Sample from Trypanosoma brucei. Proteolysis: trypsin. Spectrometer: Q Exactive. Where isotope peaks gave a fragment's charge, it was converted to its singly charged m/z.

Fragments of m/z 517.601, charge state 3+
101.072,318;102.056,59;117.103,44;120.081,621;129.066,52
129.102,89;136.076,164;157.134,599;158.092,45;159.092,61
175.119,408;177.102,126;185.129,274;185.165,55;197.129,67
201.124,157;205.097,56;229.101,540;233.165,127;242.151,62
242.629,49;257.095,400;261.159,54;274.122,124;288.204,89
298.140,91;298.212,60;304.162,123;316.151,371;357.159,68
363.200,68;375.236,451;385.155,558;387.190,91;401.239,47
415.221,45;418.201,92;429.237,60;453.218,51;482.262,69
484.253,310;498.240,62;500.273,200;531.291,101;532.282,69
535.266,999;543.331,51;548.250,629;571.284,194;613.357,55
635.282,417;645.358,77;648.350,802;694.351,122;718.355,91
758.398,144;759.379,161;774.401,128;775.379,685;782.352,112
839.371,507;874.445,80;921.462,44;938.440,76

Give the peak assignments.
immonium E: 102.056
immonium F: 120.081
a2: 157.134
y1-17: 158.092
y1: 175.119
b2: 185.129
int(ISD-18): 298.140
b3: 298.212
y2: 304.162
int(ISD): 316.151
int(SDLV): 415.221
int(IISD): 429.237
b5-18: 482.262
y4-64: 484.253
b5: 500.273
y4: 548.250
y5-64: 571.284
b6: 613.357
y5: 635.282
y6-64: 718.355
y7-64: 775.379
y6: 782.352
y7: 839.371
y8-64: 874.445
y8: 938.440

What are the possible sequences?
1. AIISDLVGFSPM[+15.9949]ER (confidence 99%)

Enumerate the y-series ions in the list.
y1, y2, y4, y5, y6, y7 and y8.